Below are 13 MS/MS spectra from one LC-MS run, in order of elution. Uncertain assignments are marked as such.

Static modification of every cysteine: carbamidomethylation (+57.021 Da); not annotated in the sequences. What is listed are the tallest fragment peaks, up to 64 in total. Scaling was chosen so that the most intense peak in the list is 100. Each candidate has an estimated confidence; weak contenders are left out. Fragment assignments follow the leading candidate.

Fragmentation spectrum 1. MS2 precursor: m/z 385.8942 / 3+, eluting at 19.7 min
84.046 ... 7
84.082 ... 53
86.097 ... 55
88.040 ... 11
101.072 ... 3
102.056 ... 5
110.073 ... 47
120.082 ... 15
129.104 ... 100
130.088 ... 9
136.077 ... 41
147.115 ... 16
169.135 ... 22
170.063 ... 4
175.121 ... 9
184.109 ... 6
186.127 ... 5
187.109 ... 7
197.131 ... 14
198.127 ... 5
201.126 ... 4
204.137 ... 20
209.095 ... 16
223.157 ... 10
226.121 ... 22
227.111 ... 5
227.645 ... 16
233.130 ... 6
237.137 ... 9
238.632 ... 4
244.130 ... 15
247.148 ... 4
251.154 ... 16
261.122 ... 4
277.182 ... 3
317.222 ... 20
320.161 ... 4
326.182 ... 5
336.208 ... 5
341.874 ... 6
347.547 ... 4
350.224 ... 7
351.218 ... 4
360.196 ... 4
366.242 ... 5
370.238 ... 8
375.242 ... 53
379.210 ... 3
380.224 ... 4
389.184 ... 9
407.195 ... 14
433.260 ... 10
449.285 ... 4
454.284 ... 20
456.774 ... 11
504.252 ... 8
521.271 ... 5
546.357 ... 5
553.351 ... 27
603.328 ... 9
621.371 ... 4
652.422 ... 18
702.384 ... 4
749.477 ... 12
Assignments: {"y1": 147.12, "y2": 204.14, "y3": 317.22, "y4": 454.28, "y4^2": 227.65, "y5": 553.35, "y5^2": 277.18, "y6": 652.42, "y7": 749.48, "y7^2": 375.24, "y8^2": 456.77, "b2": 244.13, "b3": 407.20, "b4": 504.25, "b6": 702.38, "y1-18": 129.10, "y1-17": 130.09, "y2-18": 186.13, "y2-17": 187.11, "b2-18": 226.12, "b3-18": 389.18, "a1": 88.04, "int PV-28": 169.14, "int PV": 197.13, "int HI-28": 223.16, "int VH": 237.14, "int HI": 251.15, "int VVH": 336.21, "int VHI": 350.22, "int YPV": 360.20, "int PVVH": 433.26, "K-17 immonium": 84.08, "L/I immonium": 86.10, "H immonium": 110.07, "Y immonium": 136.08}
Sequences that fit:
1. DKYPVVHIGK (confidence 0.99)
Explained intensity: 81%; Species: Homo sapiens; Neutral mass: 1154.661 Da

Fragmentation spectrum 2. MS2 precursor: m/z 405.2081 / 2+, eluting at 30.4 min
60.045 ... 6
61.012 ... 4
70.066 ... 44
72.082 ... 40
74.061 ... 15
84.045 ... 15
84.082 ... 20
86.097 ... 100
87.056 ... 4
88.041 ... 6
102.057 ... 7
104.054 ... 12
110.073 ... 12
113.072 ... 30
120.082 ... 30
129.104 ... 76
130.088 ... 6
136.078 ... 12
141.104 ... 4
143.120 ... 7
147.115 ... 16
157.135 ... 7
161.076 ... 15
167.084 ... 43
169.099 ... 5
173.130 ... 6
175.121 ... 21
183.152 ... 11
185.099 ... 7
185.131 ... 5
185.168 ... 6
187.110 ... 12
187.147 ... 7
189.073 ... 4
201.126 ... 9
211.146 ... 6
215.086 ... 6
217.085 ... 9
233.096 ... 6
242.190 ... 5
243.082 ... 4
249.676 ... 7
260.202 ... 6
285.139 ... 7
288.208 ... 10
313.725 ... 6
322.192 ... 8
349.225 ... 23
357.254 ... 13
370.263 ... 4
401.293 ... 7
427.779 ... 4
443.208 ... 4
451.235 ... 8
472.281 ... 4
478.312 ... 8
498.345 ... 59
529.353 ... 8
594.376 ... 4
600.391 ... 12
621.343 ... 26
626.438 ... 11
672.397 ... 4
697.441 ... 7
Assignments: {"y1": 175.12, "y2": 322.19, "y3": 451.24, "y5": 621.34, "a2": 161.08, "E-18 immonium": 84.05, "L/I immonium": 86.10, "E immonium": 102.06, "M immonium": 104.05, "F immonium": 120.08}
Sequences that fit:
1. GMGIEFR (confidence 0.30)
Neutral mass: 808.402 Da

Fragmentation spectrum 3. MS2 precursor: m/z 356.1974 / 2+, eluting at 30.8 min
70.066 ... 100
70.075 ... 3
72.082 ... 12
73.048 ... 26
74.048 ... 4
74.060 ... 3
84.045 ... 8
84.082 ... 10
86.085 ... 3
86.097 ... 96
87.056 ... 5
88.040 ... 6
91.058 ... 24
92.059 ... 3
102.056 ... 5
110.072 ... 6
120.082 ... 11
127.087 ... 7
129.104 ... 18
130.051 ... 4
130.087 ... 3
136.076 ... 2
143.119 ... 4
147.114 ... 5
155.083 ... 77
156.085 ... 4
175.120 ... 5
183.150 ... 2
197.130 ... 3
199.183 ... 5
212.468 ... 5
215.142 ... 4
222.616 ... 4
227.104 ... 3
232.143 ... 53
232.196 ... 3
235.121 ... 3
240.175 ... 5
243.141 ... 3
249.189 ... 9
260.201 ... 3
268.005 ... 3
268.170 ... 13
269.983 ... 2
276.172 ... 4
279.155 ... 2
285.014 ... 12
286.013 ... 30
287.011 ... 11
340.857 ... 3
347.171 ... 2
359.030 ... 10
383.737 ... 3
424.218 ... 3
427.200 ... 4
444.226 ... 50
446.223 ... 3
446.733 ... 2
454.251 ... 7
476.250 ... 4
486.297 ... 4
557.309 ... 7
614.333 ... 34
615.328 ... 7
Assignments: {"y1": 175.12, "y2": 232.14, "y3": 347.17, "y4": 444.23, "y4^2": 222.62, "y5": 557.31, "y6": 614.33, "b2": 155.08, "b3": 268.17, "y4-17": 427.20, "a2": 127.09, "a3": 240.18, "P immonium": 70.07, "L/I immonium": 86.10, "D immonium": 88.04, "b2+i": 156.09}
Sequences that fit:
1. PGLPDGR (confidence 0.99)
Explained intensity: 60%; Species: Homo sapiens; Neutral mass: 710.380 Da

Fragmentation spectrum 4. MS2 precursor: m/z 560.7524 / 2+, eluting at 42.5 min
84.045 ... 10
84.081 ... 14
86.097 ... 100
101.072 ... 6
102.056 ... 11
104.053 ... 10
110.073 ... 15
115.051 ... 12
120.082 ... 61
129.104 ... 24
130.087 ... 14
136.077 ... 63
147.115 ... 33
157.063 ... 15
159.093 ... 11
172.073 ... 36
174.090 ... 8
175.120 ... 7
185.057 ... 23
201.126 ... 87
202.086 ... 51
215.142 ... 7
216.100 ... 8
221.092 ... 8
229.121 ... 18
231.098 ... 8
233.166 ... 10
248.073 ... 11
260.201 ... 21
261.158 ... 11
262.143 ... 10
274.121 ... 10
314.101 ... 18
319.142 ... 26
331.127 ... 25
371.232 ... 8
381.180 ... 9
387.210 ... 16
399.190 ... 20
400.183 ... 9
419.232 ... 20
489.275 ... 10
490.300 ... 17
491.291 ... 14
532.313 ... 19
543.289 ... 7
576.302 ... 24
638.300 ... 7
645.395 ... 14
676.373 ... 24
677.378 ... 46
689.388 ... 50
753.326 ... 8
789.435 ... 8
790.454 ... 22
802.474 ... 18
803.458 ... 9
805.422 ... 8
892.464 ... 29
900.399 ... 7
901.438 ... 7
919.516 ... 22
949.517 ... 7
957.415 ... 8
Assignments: {"y1": 147.12, "y2": 260.20, "y5": 638.30, "y6": 753.33, "y7": 900.40, "y8": 957.42, "b2": 221.09, "y1-18": 129.10, "y1-17": 130.09, "K-17 immonium": 84.08, "L/I immonium": 86.10, "M immonium": 104.05, "F immonium": 120.08, "Y immonium": 136.08}
Sequences that fit:
1. YGFDMSCIK (confidence 0.90)
Explained intensity: 30%; Species: Homo sapiens; Neutral mass: 1119.490 Da

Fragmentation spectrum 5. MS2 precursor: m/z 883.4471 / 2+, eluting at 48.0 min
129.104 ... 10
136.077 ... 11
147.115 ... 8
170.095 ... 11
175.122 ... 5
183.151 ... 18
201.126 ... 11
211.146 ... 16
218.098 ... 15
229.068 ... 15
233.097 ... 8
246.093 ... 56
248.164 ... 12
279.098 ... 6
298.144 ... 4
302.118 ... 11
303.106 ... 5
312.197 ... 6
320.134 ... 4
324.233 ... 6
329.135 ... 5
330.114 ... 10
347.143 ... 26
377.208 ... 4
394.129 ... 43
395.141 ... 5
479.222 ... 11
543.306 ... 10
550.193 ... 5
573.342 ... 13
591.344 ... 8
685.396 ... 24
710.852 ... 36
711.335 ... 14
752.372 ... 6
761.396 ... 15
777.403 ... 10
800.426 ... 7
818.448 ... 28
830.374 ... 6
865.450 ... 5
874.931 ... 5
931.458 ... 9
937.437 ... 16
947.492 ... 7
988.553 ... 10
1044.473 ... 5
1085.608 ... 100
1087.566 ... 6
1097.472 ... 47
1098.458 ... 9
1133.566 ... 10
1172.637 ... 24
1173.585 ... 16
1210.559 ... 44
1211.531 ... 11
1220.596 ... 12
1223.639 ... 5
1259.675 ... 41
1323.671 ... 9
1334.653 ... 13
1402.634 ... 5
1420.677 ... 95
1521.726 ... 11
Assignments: {"y1": 175.12, "y5": 573.34, "y8": 818.45, "y10": 988.55, "y11": 1085.61, "y11^2": 543.31, "y12": 1172.64, "y13": 1259.68, "b2": 279.10, "b3": 394.13, "y8-18": 800.43, "parent-17^2": 874.93, "int TPL": 312.20, "Y immonium": 136.08}
Sequences that fit:
1. YDDISSPGLGSTPLTSR (confidence 0.99)
Explained intensity: 30%; Species: Homo sapiens; Neutral mass: 1764.880 Da

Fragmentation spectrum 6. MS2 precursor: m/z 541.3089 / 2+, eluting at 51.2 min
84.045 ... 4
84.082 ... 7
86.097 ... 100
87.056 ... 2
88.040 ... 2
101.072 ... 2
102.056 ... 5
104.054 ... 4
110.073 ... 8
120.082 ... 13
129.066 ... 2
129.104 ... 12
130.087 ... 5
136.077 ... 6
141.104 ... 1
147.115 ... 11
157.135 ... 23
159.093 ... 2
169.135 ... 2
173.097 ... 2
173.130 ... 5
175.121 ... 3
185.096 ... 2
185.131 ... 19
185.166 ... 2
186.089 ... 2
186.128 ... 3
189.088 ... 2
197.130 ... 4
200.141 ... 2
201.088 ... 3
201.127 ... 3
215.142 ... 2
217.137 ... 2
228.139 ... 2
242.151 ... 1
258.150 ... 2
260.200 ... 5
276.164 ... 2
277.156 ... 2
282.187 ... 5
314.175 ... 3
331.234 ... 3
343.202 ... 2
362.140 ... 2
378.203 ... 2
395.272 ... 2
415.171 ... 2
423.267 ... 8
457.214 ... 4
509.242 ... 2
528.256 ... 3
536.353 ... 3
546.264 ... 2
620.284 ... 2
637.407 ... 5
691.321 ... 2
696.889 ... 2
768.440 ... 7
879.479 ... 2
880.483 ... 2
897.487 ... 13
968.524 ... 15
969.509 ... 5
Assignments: {"y1": 147.12, "y2": 260.20, "y3": 423.27, "y4": 536.35, "y6": 768.44, "y7": 897.49, "y8": 968.52, "b2": 185.13, "b3": 314.18, "b5": 546.26, "y1-18": 129.10, "y1-17": 130.09, "y7-18": 879.48, "b5-18": 528.26, "a2": 157.14, "int TI-18": 197.13, "int AE": 201.09, "int TI": 215.14, "int IY": 277.16, "int EMT": 362.14, "E-18 immonium": 84.05, "K-17 immonium": 84.08, "L/I immonium": 86.10, "E immonium": 102.06, "M immonium": 104.05, "Y immonium": 136.08}
Sequences that fit:
1. IAEMTIYIK (confidence 0.99)
Explained intensity: 72%; Species: Homo sapiens; Neutral mass: 1080.603 Da

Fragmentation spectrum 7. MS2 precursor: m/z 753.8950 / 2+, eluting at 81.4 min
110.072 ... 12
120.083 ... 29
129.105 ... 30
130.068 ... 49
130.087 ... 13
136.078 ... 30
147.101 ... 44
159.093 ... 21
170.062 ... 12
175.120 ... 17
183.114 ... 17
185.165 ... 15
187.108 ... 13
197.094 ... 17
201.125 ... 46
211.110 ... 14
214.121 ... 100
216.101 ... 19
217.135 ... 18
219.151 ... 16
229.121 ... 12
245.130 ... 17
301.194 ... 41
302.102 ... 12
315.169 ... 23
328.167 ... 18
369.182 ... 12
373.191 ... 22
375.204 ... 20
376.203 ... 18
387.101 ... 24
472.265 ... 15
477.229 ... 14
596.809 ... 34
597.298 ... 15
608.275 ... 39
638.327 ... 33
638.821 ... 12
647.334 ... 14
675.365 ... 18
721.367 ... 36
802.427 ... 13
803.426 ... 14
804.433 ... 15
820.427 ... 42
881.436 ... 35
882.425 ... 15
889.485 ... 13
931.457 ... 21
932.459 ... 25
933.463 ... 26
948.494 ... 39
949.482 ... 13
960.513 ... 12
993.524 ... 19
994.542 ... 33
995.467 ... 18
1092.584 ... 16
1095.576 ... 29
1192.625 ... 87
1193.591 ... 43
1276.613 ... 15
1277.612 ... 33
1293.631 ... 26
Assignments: {"y4": 477.23, "y5": 608.28, "y6": 721.37, "y7": 820.43, "y8": 948.49, "y9": 1095.58, "y10": 1192.63, "y10^2": 596.81, "y11": 1293.63, "y11^2": 647.33, "b2": 214.12, "b3": 315.17, "y1-18": 129.11, "y1-17": 130.09, "y7-18": 802.43, "y8-17": 931.46, "y11-17": 1276.61, "y11-18^2": 638.33, "y11-17^2": 638.82, "b2-17": 197.09, "int PFQ": 373.19, "int FQV": 375.20, "int QVLM": 472.27, "F immonium": 120.08}
Sequences that fit:
1. VNTPFQVLMNSEK (confidence 0.99)
Explained intensity: 46%; Species: Homo sapiens; Neutral mass: 1505.775 Da

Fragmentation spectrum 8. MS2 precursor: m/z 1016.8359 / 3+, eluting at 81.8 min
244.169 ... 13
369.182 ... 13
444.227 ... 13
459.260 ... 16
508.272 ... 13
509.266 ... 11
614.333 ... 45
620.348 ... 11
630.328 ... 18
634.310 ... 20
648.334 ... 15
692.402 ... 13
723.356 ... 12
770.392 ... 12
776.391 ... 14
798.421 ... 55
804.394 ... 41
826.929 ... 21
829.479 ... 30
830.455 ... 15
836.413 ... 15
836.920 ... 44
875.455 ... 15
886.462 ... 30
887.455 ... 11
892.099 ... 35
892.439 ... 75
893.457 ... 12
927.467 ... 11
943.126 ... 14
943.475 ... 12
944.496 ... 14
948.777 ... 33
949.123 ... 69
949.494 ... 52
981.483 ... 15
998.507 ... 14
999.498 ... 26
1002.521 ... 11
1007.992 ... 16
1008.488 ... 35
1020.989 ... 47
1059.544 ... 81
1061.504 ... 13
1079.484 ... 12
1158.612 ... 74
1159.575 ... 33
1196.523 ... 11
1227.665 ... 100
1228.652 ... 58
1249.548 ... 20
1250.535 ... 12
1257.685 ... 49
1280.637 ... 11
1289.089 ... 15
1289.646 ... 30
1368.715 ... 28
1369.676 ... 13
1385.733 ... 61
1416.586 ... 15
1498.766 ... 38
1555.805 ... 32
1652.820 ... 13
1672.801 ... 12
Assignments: {"y6": 692.40, "y7": 829.48, "y8": 944.50, "y11": 1227.67, "y11^2": 614.33, "y13": 1385.73, "y14": 1498.77, "y15^2": 798.42, "y16": 1652.82, "y16^2": 826.93, "y17^2": 892.44, "y20^2": 1020.99, "b8": 723.36, "b11": 1008.49, "y8-17": 927.47, "y13-17": 1368.72, "y26-17^2": 1280.64, "int PP(ox)GT": 369.18}
Sequences that fit:
1. GFP(ox)GPPGPDGLP(ox)GSMGPP(ox)GTPSVDHGFLVTR (confidence 0.10)
2. GFPGPP(ox)GPDGLP(ox)GSMGPP(ox)GTPSVDHGFLVTR (confidence 0.10)
3. GFP(ox)GPPGPDGLPGSM(ox)GPP(ox)GTPSVDHGFLVTR (confidence 0.05)
4. GFPGPP(ox)GPDGLPGSM(ox)GPP(ox)GTPSVDHGFLVTR (confidence 0.05)
Neutral mass: 3047.486 Da

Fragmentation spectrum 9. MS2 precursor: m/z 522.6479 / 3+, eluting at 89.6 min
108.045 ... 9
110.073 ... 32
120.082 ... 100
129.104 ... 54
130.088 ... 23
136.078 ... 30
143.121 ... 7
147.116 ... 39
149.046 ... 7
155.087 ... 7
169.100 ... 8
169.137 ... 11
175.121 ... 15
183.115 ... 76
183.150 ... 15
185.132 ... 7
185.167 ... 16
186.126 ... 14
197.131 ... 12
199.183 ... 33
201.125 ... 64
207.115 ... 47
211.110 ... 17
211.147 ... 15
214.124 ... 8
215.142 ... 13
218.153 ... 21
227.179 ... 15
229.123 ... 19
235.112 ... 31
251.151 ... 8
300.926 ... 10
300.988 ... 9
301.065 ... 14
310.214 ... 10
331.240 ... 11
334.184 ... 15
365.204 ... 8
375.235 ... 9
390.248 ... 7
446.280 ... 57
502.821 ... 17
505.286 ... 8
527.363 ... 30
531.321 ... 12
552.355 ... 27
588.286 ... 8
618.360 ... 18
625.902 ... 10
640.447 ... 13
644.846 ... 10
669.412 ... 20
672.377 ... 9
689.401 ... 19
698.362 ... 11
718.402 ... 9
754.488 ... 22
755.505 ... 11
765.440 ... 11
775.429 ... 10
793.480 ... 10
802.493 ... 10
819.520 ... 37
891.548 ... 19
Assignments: {"y1": 147.12, "y2": 218.15, "y3": 331.24, "y5": 527.36, "y6": 640.45, "y7": 754.49, "y8": 891.55, "y8^2": 446.28, "y9^2": 502.82, "y10^2": 552.36, "y11^2": 625.90, "y12^2": 669.41, "b2": 229.12, "b11^2": 618.36, "y1-18": 129.10, "y1-17": 130.09, "b2-18": 211.11, "a2": 201.13, "int PV-28": 169.14, "int LP-28": 183.15, "int LA": 185.13, "int PV": 197.13, "int SF-28": 207.12, "int LP": 211.15, "int SF": 235.11, "int IH": 251.15, "int LPV": 310.21, "H immonium": 110.07, "F immonium": 120.08}
Sequences that fit:
1. EVSFVIHNLPVLAK (confidence 0.99)
Explained intensity: 60%; Species: Homo sapiens; Neutral mass: 1564.922 Da

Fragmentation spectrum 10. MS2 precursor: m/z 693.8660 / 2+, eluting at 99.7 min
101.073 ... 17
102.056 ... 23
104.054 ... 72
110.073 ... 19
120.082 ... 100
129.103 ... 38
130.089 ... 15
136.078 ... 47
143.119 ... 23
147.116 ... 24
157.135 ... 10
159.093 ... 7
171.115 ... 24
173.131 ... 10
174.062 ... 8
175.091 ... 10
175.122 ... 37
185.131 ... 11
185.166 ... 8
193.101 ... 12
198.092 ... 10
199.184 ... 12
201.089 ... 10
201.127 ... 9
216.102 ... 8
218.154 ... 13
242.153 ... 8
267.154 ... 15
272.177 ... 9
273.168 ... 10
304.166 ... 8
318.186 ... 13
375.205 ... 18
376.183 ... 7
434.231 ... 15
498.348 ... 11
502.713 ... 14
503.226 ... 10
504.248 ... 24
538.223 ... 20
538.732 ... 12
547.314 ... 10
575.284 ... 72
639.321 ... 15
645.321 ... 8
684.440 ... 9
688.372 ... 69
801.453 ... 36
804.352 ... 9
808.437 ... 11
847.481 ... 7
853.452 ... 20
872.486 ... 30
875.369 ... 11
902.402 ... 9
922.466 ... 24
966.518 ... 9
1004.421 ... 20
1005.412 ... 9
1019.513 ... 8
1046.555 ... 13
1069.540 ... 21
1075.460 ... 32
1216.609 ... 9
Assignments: {"y1": 147.12, "y2": 218.15, "y4": 434.23, "y5": 547.31, "y7": 808.44, "y8": 922.47, "y9": 1069.54, "y10": 1216.61, "b2": 171.12, "b3": 318.19, "y1-18": 129.10, "y1-17": 130.09, "y2-17": 201.13, "a2": 143.12, "int NFL": 375.21, "F immonium": 120.08}
Sequences that fit:
1. VAFFNNFLTDAK (confidence 0.99)
Explained intensity: 30%; Species: Homo sapiens; Neutral mass: 1385.717 Da

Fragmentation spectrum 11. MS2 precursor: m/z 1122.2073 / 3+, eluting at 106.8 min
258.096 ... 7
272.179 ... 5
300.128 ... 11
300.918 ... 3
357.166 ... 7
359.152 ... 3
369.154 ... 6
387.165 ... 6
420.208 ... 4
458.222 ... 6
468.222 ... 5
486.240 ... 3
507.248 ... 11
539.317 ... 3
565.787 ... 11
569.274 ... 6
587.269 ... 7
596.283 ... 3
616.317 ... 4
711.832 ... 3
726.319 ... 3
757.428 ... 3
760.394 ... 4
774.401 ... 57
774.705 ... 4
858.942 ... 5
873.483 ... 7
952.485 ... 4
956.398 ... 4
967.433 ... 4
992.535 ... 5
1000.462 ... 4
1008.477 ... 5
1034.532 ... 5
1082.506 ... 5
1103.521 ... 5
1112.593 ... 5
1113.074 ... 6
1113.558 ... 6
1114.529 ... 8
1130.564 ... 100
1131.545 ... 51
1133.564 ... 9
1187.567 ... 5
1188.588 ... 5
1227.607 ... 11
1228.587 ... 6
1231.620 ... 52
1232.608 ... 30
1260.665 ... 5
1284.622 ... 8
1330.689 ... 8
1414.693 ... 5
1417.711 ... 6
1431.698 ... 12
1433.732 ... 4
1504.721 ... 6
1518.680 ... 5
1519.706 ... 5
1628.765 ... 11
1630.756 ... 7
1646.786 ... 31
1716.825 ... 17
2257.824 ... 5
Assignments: {"y3": 420.21, "y4": 507.25, "y7": 774.40, "y8": 873.48, "y10": 1130.56, "y10^2": 565.79, "y11": 1231.62, "y11^2": 616.32, "y12": 1330.69, "y13": 1417.71, "y14": 1504.72, "y16": 1716.83, "b4": 387.17, "b10": 967.43, "b12": 1227.61, "b13": 1284.62, "b14": 1431.70, "b15": 1518.68, "b16": 1646.79, "b4-18": 369.15, "b16-18": 1628.77, "int PC": 258.10, "int PCV": 357.17}
Sequences that fit:
1. SNGQGSALDHFLGFSQPDSSVTPCVPAVSMNR at M+2 (confidence 0.90)
Explained intensity: 59%; Species: Homo sapiens; Neutral mass: 3363.600 Da (M+2 peak)

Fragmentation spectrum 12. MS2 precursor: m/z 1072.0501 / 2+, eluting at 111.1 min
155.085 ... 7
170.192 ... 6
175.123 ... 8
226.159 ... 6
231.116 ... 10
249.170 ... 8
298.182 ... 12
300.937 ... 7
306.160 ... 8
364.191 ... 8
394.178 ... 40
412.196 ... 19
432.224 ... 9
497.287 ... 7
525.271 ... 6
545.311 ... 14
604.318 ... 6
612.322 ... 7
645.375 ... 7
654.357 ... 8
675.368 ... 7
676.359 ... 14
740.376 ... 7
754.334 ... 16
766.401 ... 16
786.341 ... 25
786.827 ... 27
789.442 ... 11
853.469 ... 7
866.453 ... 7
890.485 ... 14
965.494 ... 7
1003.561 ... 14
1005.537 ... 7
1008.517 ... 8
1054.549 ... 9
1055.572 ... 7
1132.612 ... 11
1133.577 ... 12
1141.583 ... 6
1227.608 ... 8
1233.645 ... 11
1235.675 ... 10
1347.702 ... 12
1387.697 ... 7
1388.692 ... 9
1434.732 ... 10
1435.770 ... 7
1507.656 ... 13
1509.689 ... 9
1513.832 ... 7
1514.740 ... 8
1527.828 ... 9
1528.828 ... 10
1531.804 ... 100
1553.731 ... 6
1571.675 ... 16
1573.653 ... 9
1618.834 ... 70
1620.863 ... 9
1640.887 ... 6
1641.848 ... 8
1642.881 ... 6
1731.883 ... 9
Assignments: {"y1": 175.12, "y3": 432.22, "y4": 545.31, "y5": 676.36, "y6": 789.44, "y7": 890.49, "y8": 1003.56, "y9": 1132.61, "y10": 1233.65, "y11": 1347.70, "y12": 1434.73, "y13": 1531.80, "y13^2": 766.40, "y14": 1618.83, "y15": 1731.88, "y15^2": 866.45, "b3": 412.20, "b4": 525.27, "y13-17": 1514.74, "b2-18": 231.12, "b3-18": 394.18, "int YIS": 364.19}
Sequences that fit:
1. FTYISPSNTELTLMIQER (confidence 0.90)
Explained intensity: 52%; Species: Homo sapiens; Neutral mass: 2142.086 Da

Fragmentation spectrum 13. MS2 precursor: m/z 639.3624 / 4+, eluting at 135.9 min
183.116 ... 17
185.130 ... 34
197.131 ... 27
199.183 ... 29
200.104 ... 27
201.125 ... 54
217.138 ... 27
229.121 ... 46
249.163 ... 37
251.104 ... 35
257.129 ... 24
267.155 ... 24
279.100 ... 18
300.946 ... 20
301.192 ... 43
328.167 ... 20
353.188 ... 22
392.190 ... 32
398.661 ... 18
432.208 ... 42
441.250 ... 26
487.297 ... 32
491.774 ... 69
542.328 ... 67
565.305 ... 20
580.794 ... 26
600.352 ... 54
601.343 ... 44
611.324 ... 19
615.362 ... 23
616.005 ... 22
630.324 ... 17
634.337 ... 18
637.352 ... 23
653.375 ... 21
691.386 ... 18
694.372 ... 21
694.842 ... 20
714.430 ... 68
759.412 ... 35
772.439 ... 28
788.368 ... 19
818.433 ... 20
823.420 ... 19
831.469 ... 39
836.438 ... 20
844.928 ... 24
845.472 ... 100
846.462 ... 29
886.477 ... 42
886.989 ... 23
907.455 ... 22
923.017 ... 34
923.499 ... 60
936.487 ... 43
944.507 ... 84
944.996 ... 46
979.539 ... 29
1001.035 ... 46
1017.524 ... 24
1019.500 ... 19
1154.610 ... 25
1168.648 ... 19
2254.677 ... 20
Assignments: {"y5": 542.33, "y8": 936.49, "y10^2": 580.79, "y18^2": 1001.04, "b5": 441.25, "b12": 1168.65, "y14-17^2": 836.44}
Sequences that fit:
1. LGAQALLGAAK(carb)MLLHSEQHPGQLK (confidence 0.30)
Neutral mass: 2553.420 Da

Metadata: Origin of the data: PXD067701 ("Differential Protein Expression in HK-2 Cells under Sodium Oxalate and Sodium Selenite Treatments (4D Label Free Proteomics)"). Organism(s): Homo sapiens. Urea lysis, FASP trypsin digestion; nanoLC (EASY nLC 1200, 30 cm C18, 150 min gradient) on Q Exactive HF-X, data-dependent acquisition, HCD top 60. Recorded for this sample: strain: HK-2; material: cells. Digestion protease: trypsin. Peptides were fragmented with HCD.